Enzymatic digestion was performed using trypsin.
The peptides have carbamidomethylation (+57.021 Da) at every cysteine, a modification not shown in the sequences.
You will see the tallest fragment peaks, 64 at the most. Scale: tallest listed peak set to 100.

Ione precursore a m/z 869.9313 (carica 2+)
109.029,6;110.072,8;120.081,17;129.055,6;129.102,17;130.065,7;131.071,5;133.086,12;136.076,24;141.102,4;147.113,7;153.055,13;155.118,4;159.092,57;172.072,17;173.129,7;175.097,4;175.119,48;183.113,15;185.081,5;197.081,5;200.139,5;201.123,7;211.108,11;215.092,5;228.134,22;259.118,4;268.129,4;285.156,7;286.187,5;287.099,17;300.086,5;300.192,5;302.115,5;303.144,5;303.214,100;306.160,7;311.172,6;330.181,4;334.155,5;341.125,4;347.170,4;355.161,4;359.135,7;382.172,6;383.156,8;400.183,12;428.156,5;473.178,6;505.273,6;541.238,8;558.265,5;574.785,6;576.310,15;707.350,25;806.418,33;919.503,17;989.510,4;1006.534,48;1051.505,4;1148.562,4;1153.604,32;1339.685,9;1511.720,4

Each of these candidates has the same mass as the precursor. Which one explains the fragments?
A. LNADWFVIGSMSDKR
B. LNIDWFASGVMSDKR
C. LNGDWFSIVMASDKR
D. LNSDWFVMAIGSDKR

The answer is C, LNGDWFSIVMASDKR.

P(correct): 0.99
Matched peaks: imm(F) 120.081 | imm(W) 159.092 | internal-NG 172.072 | internal-SI-CO 173.129 | y(1) 175.119 | internal-SI-H2O 183.113 | a(2) 200.139 | internal-SI 201.123 | b(2)-NH3 211.108 | b(2) 228.134 | b(3)-NH3 268.129 | b(3) 285.156 | y(2)-NH3 286.187 | internal-NGD 287.099 | internal-SIV 300.192 | internal-DW 302.115 | y(2) 303.214 | internal-WF-CO 306.160 | internal-WF 334.155 | internal-GDW 359.135 | b(4)-H2O 382.172 | b(4)-NH3 383.156 | b(4) 400.183 | internal-NGDW 473.178 | y(4) 505.273 | y(5) 576.310 | y(6) 707.350 | y(7) 806.418 | y(8) 919.503 | y(9)-NH3 989.510 | y(9) 1006.534 | y(10) 1153.604 | y(11) 1339.685 | y(13) 1511.720